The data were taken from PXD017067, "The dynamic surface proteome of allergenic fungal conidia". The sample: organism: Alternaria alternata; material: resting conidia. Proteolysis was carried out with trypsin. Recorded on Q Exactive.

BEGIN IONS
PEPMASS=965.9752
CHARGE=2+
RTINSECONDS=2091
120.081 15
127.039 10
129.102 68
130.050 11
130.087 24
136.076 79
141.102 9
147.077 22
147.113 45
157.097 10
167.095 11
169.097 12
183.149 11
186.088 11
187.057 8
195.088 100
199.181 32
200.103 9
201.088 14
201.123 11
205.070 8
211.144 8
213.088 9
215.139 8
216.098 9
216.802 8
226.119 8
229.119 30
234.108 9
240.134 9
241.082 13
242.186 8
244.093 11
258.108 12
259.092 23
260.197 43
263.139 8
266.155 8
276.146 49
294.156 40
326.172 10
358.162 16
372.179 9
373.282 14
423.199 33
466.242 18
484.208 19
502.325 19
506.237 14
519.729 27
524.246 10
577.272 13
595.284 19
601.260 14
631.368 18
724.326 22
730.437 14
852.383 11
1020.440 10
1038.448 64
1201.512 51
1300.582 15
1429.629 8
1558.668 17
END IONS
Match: HGVETAEQDAYVEEIIK [99%]
Mods: none | Calculated mass: 1929.9320 Da | Backbone bonds with an ion: 15 of 16 | Stretches of unproven order: H1-G2
Marked peaks: 129.102 (y1-H2O) | 130.087 (y1-NH3) | 136.076 (Y immonium) | 147.113 (y1) | 157.097 (internal GV) | 167.095 (a2) | 195.088 (b2) | 201.088 (internal AE) | 201.123 (internal VE-CO) | 216.098 (internal QD-CO) | 229.119 (internal VE) | 241.082 (internal EE-H2O) | 242.186 (y2-H2O) | 244.093 (internal QD) | 258.108 (internal EQ) | 259.092 (internal EE) | 260.197 (y2) | 263.139 (internal YV) | 276.146 (b3-H2O) | 294.156 (b3) | 358.162 (internal VEE) | 372.179 (internal EEI) | 373.282 (y3) | 423.199 (b4) | 484.208 (b9++) | 502.325 (y4) | 506.237 (b5-H2O) | 519.729 (b10++) | 524.246 (b5) | 577.272 (b6-H2O) | 595.284 (b6) | 601.260 (b11++) | 631.368 (y5) | 724.326 (b7) | 730.437 (y6) | 852.383 (b8) | 1020.440 (b10-H2O) | 1038.448 (b10) | 1201.512 (b11) | 1300.582 (b12) | 1429.629 (b13) | 1558.668 (b14)